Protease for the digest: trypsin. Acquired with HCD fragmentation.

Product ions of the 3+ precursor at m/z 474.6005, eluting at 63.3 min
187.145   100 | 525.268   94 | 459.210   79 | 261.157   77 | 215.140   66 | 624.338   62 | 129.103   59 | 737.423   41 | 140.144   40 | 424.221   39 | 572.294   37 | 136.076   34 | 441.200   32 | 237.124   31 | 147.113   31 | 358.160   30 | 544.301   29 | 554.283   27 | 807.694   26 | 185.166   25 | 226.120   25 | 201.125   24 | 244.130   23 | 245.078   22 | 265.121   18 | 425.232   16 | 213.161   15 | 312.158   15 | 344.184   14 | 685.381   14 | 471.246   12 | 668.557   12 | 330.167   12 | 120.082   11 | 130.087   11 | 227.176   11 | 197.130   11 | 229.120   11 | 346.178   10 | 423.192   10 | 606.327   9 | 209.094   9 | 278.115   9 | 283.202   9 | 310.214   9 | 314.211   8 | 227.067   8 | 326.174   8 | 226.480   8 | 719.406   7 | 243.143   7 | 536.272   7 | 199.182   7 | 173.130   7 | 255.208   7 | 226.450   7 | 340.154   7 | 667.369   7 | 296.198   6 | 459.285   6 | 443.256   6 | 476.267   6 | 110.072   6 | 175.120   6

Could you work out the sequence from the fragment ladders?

A neutral mass of 1420.780 Da follows from the precursor at m/z 474.6005 with charge 3+.

With water plus a proton (19.018) as the starting point, the y ladder from the C-terminus reads:
y1 147.113: +128.095 = K
y2 261.157: +114.044 = N
y3 424.221: +163.064 = Y
y4 525.268: +101.047 = T
y5 624.338: +99.070 = V
y6 737.423: +113.085 = L/I
Going from the last y ion to the whole peptide (MH+): 684.36 = a stretch of undetermined residues

b ions read from the N-terminal end; the starting point is a proton (1.007):
b2 215.140: +214.133 = a gap consistent with L/I + T
b3 344.184: +129.044 = E
b4 459.210: +115.026 = D
b5 572.294: +113.084 = L/I
b6 685.381: +113.087 = L/I

So far the sequence reads [gap 214.133]EDLLLVTYNK, with masses in place of the unread parts. Any L could be I.

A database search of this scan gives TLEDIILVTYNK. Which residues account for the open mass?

214.133: TL, 214.132 by calculation
The peptide's calculated mass is 1420.781 Da.

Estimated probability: 0.99
Annotation: 187.145 [a2], 525.268 [y4], 459.210 [b4], 261.157 [y2], 215.140 [b2], 624.338 [y5], 129.103 [y1-H2O], 737.423 [y6], 424.221 [y3], 572.294 [b5], 136.076 [immonium Y], 441.200 [b4-H2O], 237.124 [internal TY-CO], 147.113 [y1], 358.160 [internal LED], 544.301 [a5], 554.283 [b5-H2O], 185.166 [internal LV-CO], 201.125 [internal VT], 244.130 [y2-NH3], 245.078 [internal ED], 265.121 [internal TY], 213.161 [internal LV], 344.184 [b3], 685.381 [b6], 471.246 [internal LEDI], 130.087 [y1-NH3], 227.176 [internal II], 197.130 [b2-H2O], 229.120 [internal DI], 606.327 [y5-H2O], 278.115 [internal YN], 314.211 [internal LVT], 227.067 [internal ED-H2O], 326.174 [b3-H2O], 719.406 [y6-H2O], 199.182 [internal II-CO], 173.130 [internal VT-CO], 340.154 [internal LED-H2O], 667.369 [b6-H2O], 296.198 [internal LVT-H2O]